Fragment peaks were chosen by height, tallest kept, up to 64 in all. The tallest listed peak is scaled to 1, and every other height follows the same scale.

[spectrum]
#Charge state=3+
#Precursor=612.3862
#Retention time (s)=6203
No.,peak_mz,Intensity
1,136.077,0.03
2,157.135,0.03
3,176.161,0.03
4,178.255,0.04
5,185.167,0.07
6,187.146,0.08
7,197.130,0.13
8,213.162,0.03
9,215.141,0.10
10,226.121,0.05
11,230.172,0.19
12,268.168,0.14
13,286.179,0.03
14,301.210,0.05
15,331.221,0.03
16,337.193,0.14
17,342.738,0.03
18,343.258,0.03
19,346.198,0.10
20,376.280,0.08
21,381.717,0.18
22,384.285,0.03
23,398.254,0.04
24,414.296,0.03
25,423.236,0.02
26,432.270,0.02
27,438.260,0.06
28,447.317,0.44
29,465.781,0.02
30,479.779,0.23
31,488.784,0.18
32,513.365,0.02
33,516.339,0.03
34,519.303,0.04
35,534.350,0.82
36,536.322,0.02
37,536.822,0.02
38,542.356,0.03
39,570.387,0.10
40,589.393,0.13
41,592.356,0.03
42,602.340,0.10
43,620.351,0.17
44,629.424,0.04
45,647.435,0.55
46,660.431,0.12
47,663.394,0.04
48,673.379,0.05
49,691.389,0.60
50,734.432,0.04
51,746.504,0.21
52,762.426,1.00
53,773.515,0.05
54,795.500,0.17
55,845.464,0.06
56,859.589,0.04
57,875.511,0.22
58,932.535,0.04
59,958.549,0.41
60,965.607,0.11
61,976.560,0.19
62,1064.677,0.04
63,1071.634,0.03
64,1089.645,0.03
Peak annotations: y_2 +K(tmt)A = 447.317, y_3 +S = 534.350, y_4 +L = 647.435, y_5 +V = 746.504, y_6 +L = 859.589, b_1 +(tmt)-T = 331.221, b_2 +T = 432.270, b_3 +S = 519.303, b_4 +T = 620.351, b_5 +A = 691.389, b_6 +A = 762.426, b_7 +I = 875.511, b_8 +T = 976.560, b_9 +L = 1089.645, y_3-H2O = 516.339, y_4-H2O = 629.424, b_4-H2O = 602.340, b_5-H2O = 673.379, b_8-H2O = 958.549, b_9-H2O = 1071.634, a_4 = 592.356, a_5 = 663.394, a_6 = 734.432, LV-CO internal = 185.167, IT-CO internal = 187.146, IT-H2O internal = 197.130, LV internal = 213.162, IT internal = 215.141, AIT-H2O internal = 268.168, AIT internal = 286.179, whole tag = 230.172
Proposed peptide: (tmt)-TTSTAAITLVLSK(tmt)A
Conf.: 0.99
Chemical formula: C76[13C]8H149N17[15N]2O25; Calculated monoisotopic mass: 1834.1181 Da; Matched intensity: 72%; Bond coverage: 12 of 13; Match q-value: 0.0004; Taxon: Desulfitobacterium hafniense; Measured neutral mass: 1834.137 Da; Specificity: one end was not made by the enzyme; Order taken from the database: K13-A14

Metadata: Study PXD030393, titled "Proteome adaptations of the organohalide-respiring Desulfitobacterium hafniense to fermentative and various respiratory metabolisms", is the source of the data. The sample analysed here came from Desulfitobacterium hafniense DCB-2. The sample: strain: DCB-2; material: cells; extract: OFF-Gel peptide fraction; fraction: 12. Digestion of the proteins employed trypsin. The peptide ions were fragmented by HCD; the mass spectrometer was Orbitrap Fusion Lumos.